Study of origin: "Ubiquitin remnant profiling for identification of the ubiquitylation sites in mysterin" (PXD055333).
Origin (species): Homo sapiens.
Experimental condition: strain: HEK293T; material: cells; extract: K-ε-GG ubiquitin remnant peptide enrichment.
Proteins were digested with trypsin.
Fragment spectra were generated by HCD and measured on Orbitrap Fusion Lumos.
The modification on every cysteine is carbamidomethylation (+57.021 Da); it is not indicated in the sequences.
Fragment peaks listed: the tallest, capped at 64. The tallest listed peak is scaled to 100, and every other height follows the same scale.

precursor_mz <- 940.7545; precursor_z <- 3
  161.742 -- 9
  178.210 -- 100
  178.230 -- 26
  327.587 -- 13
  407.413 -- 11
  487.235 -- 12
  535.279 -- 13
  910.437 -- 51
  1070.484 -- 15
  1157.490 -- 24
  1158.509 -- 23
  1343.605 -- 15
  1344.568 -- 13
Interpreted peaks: 535.279: y5 | 910.437: y8 +PFM | 1070.484: y9 +C | 1157.490: y10 +S
Call: EVSYGEGK[GG]ALAEEWSCPFMETSAK
Conf.: weak, 60%
Precursor neutral mass: 2819.242 Da